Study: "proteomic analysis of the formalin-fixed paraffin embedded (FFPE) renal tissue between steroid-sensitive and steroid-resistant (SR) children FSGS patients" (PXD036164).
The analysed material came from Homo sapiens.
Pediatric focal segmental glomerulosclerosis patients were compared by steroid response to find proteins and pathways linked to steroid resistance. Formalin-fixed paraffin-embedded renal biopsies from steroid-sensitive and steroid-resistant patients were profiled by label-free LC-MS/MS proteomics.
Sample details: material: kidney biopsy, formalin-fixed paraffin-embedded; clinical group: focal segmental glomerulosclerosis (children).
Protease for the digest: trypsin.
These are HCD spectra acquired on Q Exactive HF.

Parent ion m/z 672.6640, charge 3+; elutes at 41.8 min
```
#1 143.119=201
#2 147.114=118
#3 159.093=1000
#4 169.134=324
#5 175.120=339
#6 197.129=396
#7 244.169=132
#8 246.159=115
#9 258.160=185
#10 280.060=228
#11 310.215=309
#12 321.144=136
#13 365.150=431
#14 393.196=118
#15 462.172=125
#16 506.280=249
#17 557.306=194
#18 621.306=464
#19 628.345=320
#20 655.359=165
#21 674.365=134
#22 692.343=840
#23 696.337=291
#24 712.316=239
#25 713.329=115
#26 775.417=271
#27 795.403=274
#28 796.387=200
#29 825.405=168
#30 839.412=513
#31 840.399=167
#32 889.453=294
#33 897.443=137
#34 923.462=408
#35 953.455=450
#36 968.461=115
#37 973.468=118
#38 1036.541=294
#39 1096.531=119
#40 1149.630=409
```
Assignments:
mz,ion
147.114,y1 +K
244.169,y2 +P
796.387,y8
897.443,y9 +T
321.144,b5²⁺
712.316,b6 +A
825.405,b7 +I
692.343,y7-NH3
Proposed sequence: HNEIM[+15.9949]AIFFTSGTSGYPK (fairly confident, 90%)
Elemental formula: C91H134N22O28S | Theoretical neutral mass: 2014.9459 Da | Share of listed intensity explained: 18% | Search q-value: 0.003 | Organism: Homo sapiens | Order taken from the database: H1-M5, S11-Y16